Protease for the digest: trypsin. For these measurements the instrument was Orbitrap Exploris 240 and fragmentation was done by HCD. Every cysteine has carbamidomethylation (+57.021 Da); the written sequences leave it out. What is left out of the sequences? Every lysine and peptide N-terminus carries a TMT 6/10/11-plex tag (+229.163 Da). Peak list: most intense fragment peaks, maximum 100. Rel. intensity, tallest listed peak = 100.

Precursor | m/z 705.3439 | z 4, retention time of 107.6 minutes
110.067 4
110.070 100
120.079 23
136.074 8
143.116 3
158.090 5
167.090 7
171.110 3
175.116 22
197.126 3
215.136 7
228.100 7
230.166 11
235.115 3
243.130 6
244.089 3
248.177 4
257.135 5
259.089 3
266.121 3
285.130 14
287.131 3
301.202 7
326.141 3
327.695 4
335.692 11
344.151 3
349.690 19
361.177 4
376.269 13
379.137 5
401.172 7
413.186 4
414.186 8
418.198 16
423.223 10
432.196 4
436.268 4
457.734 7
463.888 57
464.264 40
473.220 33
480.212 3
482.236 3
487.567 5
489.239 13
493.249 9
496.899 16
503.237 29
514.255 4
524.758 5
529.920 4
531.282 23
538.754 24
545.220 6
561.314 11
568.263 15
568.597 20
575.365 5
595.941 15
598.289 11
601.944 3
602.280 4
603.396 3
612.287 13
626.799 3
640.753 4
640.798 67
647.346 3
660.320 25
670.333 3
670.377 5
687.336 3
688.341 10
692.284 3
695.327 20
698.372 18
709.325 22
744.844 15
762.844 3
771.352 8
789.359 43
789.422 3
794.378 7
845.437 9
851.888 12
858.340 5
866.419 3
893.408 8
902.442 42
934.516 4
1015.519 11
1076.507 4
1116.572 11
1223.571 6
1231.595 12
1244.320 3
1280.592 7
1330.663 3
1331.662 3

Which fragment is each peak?
imm. H (110.070) | imm. F (120.079) | imm. Y (136.074) | internal-AV-CO (143.116) | y1-NH3 (158.090) | internal-AV (171.110) | y1 (175.116) | internal-TL-H2O (197.126) | internal-TL (215.136) | tag ion (230.166) | internal-PH (235.115) | internal-LE (243.130) | internal-GGE (244.089) | y5-H2O++ (257.135) | internal-EE (259.089) | internal-GHA (266.121) | internal-HF (285.130) | y2-NH3 (287.131) | b1 (301.202) | y3-NH3 (344.151) | b4++ (349.690) | y3 (361.177) | internal-FCA (379.137) | y4-NH3 (401.172) | internal-AFGH (413.186) | y4 (418.198) | b5++ (423.223) | a2 (436.268) | b2 (464.264) | b10+++ (473.220) | b11+++ (496.899) | b6++ (503.237) | y5-NH3 (514.255) | b12+++ (529.920) | y5 (531.282) | b7++ (538.754) | b3 (561.314) | b13+++ (568.263) | b13+++ iso1 (568.597) | b14+++ (601.944) | b14+++ iso1 (602.280) | b8++ (612.287) | b9++ (640.798) | y6 (660.320) | a4 (670.377) | b4 (698.372) | b10++ (709.325) | b11++ (744.844) | y7-H2O (771.352) | y7 (789.359) | b12++ (794.378) | b5 (845.437) | b13++ (851.888) | b14-H2O++ (893.408) | y8 (902.442) | y9 (1015.519) | b7 (1076.507) | y10 (1116.572) | b8 (1223.571) | y11 (1231.595) | b9 (1280.592) | y12 (1330.663) | y12 iso1 (1331.662)

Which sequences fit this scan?
AYPHFCAFGHAVDTLLEELGGER
Estimated confidence: 0.99

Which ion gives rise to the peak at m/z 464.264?
m/z 464.264: b2, the first 2 residues (AY), charge 1+.

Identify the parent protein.
Nitric oxide synthase 1 (Nos1, Q9Z0J4), residues 888 to 910.

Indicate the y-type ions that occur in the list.
y1, y3, y4, y5, y6, y7, y8, y9, y10, y11 and y12.